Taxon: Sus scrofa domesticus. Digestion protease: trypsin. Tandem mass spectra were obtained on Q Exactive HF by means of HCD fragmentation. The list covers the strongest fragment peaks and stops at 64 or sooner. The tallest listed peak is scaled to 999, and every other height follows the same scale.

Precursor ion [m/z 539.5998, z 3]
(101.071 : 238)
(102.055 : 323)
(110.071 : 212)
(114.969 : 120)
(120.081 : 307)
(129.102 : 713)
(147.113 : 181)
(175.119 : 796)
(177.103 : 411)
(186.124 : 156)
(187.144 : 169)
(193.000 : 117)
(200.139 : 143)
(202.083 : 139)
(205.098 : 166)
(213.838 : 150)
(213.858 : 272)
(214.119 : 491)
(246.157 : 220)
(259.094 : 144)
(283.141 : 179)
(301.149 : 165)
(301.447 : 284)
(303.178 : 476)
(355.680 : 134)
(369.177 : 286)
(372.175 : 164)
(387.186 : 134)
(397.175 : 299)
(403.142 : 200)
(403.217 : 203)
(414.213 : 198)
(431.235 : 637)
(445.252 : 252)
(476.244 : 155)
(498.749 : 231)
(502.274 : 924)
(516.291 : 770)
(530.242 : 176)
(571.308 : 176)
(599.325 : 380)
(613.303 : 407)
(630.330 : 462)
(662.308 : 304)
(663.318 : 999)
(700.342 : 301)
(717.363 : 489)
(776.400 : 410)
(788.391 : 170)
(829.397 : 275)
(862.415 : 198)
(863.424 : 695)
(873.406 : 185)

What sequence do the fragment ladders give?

Precursor record: m/z 539.5998 | charge 3+ | neutral mass 1615.778 Da.

y-ion ladder, read starting at the C-terminus, from H2O plus a proton (19.018):
y1 175.119: +156.101 = R
y2 246.157: +71.038 = A
y3 303.178: +57.021 = G
y4 431.235: +128.057 = Q
y5 502.274: +71.039 = A
y6 630.330: +128.056 = Q
y7 717.363: +87.033 = S
y8 788.391: +71.028 = A
Beyond the last y ion, up to the whole peptide (MH+): 828.39 = a gap, not read here

b ions: N-terminus first, starting mass one proton (1.007):
b2 200.139: +199.132 = a gap that may be A + K (this step gives no order)
b(n) 571.308: +371.169 = a gap, not read here
b(n) 700.342: +129.034 = E
b(n) 829.397: +129.055 = E

Putting the steps together: [gap 199.132][gap 371.169]EEASQAQGAR. This is not a full sequence.

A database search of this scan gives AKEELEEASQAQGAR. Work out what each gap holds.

- AK: calculated 199.132, observed 199.132
- EEL: calculated 371.169, observed 371.169
Total: 1615.780 Da calculated, 1615.778 Da from the precursor.

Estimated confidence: high, 99%
Fragment ions: 101.07: imm Q, 102.06: imm E, 175.12: y1, 200.14: b2, 246.16: y2, 303.18: y3, 369.18: KEE-H2O internal, 372.18: EEL internal, 387.19: KEE internal, 414.21: y4-NH3, 431.24: y4, 502.27: y5, 571.31: b5, 613.30: y6-NH3, 630.33: y6, 700.34: b6, 717.36: y7, 788.39: y8, 829.40: b7